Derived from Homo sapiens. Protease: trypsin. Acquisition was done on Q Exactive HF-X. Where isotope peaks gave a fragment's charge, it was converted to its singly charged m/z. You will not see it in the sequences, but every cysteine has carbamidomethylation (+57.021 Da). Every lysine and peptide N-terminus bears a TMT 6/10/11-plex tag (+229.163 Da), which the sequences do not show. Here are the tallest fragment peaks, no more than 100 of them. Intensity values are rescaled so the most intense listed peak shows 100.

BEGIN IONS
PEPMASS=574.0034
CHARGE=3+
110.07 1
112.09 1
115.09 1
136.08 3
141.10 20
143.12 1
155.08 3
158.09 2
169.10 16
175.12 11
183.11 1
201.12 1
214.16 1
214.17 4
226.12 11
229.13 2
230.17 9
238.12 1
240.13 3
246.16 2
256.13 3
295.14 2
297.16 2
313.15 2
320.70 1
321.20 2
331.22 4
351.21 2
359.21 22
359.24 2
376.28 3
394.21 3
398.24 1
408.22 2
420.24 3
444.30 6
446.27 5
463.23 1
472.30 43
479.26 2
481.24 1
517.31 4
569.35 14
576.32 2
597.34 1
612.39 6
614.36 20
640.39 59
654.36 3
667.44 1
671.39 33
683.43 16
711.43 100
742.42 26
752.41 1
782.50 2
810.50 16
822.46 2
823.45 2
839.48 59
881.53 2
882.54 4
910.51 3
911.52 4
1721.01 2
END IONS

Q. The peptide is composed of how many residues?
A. A total of 16 residues.

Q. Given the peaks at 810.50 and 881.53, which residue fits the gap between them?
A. A residue mass of 71.04, that of alanine (A), matches the observed gap of 71.03.

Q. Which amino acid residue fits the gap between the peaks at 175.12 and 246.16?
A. With a residue mass of 71.04, alanine (A) matches the gap of 71.04.

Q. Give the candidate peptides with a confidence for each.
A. ELPAAVAPAGPASLAR
Est. probability: 99%

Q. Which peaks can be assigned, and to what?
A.
711.43  b5+
640.39  b4+
839.48  y9+
472.30  b2+
671.39  y7+
742.42  y8+
359.21  b1+
614.36  y6+
141.10  internal PA-CO
169.10  internal PA
683.43  a5+
810.50  b6+
569.35  b3+
226.12  internal PAG
175.12  y1+
230.17  tag ion
612.39  a4+
444.30  a2+
446.27  y4+
517.31  y5+
331.22  a1+
420.24  y9++
394.21  internal PAGPA
240.13  internal PAA
910.51  y10+
256.13  internal PAS
654.36  y7-NH3+
155.08  internal GP
881.53  b7+
782.50  a6+
359.24  y3+
313.15  internal GPAS
246.16  y2+
158.09  y1-NH3+
229.13  y2-NH3+
297.16  internal APAG
597.34  y6-NH3+
112.09  immonium R-NH3
481.24  internal PAGPAS
201.12  internal SL
238.12  internal PAS-H2O
183.11  internal SL-H2O

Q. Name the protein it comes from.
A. 6-phosphogluconolactonase (PGLS, O95336), residues 57 to 72.

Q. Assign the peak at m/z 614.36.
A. The peak at m/z 614.36 is the ion y6+, which here means the last 6 residues (PASLAR), charge 1+.

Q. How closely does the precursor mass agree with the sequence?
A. With a calculated m/z of 574.0033, the error comes to +0.1 ppm.